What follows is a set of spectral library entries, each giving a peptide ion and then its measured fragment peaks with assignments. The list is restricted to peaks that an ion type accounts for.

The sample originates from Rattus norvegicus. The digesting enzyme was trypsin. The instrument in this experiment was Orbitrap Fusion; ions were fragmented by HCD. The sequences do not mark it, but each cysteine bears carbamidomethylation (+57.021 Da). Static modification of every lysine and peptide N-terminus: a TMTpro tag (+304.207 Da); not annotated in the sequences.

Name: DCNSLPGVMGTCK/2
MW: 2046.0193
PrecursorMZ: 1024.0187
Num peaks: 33
155.081 6 int(PG)
254.150 7 int(PGV)
275.080 4 int(CN)
290.117 3 int(MGT)
305.214 20 whole tag
385.190 4 int(PGVM)
420.241 62 b1
451.320 39 y1
552.276 9 a2
580.272 14 b2
611.350 33 y2
666.318 9 a3
676.304 3 b3-H2O
694.315 59 b3
712.398 15 y3
751.407 7 y4-H2O
753.352 42 a4
763.336 43 b4-H2O
769.420 45 y4
781.347 100 b4
866.436 48 a5
876.421 42 b5-H2O
882.448 3 y5-H2O
894.431 51 b5
900.459 35 y5
999.527 7 y6
1048.505 11 b7
1056.548 9 y7
1119.574 5 a8
1135.590 6 y8-H2O
1147.572 13 b8
1153.602 73 y8
1278.612 3 b9
Match probability: 99%

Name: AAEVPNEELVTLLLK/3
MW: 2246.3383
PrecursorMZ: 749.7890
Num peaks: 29
183.113 2 int(VT-H2O)
184.108 1 int(PN-CO)
187.144 2 int(TL-CO)
201.124 2 int(VT)
212.103 19 int(PN)
215.140 3 int(TL)
259.093 3 int(EE)
305.215 2 whole tag
323.135 1 int(PNE-H2O)
341.146 26 int(PNE)
348.257 1 a1
373.137 2 int(NEE)
376.252 4 b1
447.289 4 b2
451.321 37 y1
470.189 34 int(PNEE)
548.337 2 a3
564.405 27 y2
576.333 36 b3
583.273 5 int(PNEEL)
647.406 6 a4
657.390 4 b4-H2O
675.401 100 b4
677.490 16 y3
790.572 4 y4
886.495 4 b6
891.622 2 y5
1015.542 4 b7
1144.584 6 b8
Match probability: 99%

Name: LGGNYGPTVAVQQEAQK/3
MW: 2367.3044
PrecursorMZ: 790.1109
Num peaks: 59
136.076 31 immonium Y
143.118 7 int(VA-CO)
155.082 6 int(GP)
171.113 22 int(VA)
181.098 35 int(PT-H2O)
199.108 9 int(PT)
200.103 2 int(AQ)
228.135 11 int(VQ)
238.119 35 int(GPT-H2O)
240.098 19 int(QE-H2O)
256.130 7 int(GPT)
257.125 8 int(QQ)
258.109 6 int(QE)
270.182 3 int(VAV)
280.166 5 int(PTV-H2O)
298.177 3 int(PTV)
299.172 3 int(AVQ)
305.215 16 whole tag
311.136 3 int(QEA-H2O)
329.146 3 int(QEA)
356.193 2 int(VQQ)
368.157 5 int(QQE-H2O)
369.214 5 int(PTVA)
386.168 3 int(QQE)
390.305 6 a1
418.299 22 b1
445.258 3 y5-H2O++
451.321 59 y1
475.321 7 b2
509.287 4 y6-H2O++
532.343 9 b3
561.370 4 y2-H2O
562.354 16 y2-NH3
579.380 25 y2
618.391 5 a4
633.390 2 y3-NH3
646.386 72 b4
650.417 38 y3
761.450 5 y4-H2O
779.460 19 y4
781.455 19 a5
809.449 69 b5
849.444 9 b6-NH3
866.471 100 b6
889.509 3 y5-H2O
890.492 7 y5-NH3
907.520 8 y5
1017.568 2 y6-H2O
1018.552 6 y6-NH3
1035.579 5 y6
1036.580 6 a8
1046.562 21 b8-H2O
1064.573 14 b8
1134.647 3 y7
1135.647 5 a9
1145.631 4 b9-H2O
1163.641 7 b9
1205.684 2 y8
1234.679 9 b10
Match probability: 99%

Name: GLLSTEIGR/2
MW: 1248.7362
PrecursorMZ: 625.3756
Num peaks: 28
157.108 7 y1-H2O
158.092 43 y1-NH3
175.119 92 y1
215.114 25 y2-NH3
232.140 19 y2
300.119 5 int(STE-H2O)
305.214 33 whole tag
318.129 8 int(STE)
328.198 16 y3-NH3
345.224 100 y3
362.236 28 b1
431.213 9 int(LSTE)
447.325 5 a2
474.267 9 y4
475.320 65 b2
560.409 6 a3
575.315 13 y5
588.404 38 b3
644.338 5 y6-H2O
657.425 15 b4-H2O
662.344 17 y6
675.436 17 b4
758.472 15 b5-H2O
775.430 14 y7
776.484 12 b5
877.532 5 a6
887.515 12 b6-H2O
905.526 38 b6
Match probability: 99%

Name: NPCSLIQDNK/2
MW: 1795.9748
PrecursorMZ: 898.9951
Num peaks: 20
258.091 6 int(PC)
305.214 33 whole tag
327.111 7 int(PCS-H2O)
345.122 11 int(PCS)
391.262 19 a1
419.257 100 b1
451.320 26 y1
458.207 10 int(PCSL)
565.363 36 y2
676.337 9 b3
680.388 12 y3
763.371 10 b4
791.422 8 y4-NH3
808.447 19 y4
848.462 6 a5
858.445 9 b5-H2O
876.455 15 b5
921.530 13 y5
989.538 15 b6
1378.729 11 y9
Match probability: 99%